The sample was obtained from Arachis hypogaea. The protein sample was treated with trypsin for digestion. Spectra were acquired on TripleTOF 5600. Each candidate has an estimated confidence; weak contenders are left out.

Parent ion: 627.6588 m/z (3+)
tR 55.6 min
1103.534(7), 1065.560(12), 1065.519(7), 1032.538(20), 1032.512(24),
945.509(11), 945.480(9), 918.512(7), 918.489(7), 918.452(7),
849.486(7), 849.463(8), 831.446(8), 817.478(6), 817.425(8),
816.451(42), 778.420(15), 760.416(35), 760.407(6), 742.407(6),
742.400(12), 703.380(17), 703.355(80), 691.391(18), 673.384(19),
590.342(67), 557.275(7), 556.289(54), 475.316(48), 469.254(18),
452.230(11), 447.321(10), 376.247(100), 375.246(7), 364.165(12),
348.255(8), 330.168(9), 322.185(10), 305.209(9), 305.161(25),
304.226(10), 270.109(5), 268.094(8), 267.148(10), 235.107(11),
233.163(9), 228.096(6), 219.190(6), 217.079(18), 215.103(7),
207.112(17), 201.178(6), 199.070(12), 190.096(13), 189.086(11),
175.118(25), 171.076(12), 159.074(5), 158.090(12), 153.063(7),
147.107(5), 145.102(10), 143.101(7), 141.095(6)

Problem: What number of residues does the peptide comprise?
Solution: Residues: 14.

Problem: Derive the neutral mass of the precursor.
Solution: First m/z − 1.00728, then × 3: 1879.955 Da.

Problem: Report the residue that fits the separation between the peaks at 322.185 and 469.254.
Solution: Peak-to-peak difference 147.069; matches phenylalanine (F), residue mass 147.068.

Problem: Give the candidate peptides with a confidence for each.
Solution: [+304.2054]-AVDTSASELFSFFR (near certain, 99%)

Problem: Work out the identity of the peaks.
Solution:
y1-NH3	158.09
int SA	159.07
int TS-H2O	171.08
y1	175.12
int TS	189.09
int DT-H2O	199.07
int FS-CO	207.11
int VD	215.10
int DT	217.08
int FS	235.11
y2-NH3	305.16
intact tag	305.21
y2	322.19
int SEL	330.17
a1	348.26
b1	376.25
a2	447.32
y3-NH3	452.23
y3	469.25
b2	475.32
y4	556.29
b3	590.34
b4-H2O	673.38
b4	691.39
y5	703.36
b5-H2O	760.42
b5	778.42
y6	816.45
b6-H2O	831.45
b6	849.46
b7-H2O	918.49
y7	945.48
y8	1032.51
b8	1065.52
y9	1103.53

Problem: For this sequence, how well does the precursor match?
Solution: A theoretical m/z of 627.6614 puts the error at -4.1 ppm.